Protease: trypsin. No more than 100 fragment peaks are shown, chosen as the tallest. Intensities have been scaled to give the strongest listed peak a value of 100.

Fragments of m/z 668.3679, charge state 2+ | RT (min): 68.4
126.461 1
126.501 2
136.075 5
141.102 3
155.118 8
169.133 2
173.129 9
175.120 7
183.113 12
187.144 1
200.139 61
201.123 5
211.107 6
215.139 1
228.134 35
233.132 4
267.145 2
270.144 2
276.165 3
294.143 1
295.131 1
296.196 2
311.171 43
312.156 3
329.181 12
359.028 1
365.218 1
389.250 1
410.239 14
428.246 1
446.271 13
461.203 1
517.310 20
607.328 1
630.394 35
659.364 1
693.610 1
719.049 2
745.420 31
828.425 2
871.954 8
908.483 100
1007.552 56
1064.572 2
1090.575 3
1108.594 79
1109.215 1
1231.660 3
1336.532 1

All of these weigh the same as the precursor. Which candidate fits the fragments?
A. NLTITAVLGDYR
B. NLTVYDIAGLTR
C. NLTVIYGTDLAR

B fits best. b and y ions with a match: 5 for A, 13 for B and 8 for C.

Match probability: 99%
Annotation:
y8	908.48
y10	1108.59
a2	200.14
y9	1007.55
b3-H2O	311.17
b2	228.13
y6	630.39
y7	745.42
y5	517.31
b4-H2O	410.24
y4	446.27
b3	329.18
internal TV-H2O	183.11
internal TV-CO	173.13
y1	175.12
b2-NH3	211.11
imm. Y	136.08
internal TV	201.12
b3-NH3	312.16
y2	276.17
y3	389.25
internal LT	215.14
prec-H2O 2+	659.36
internal LT-CO	187.14
b4	428.25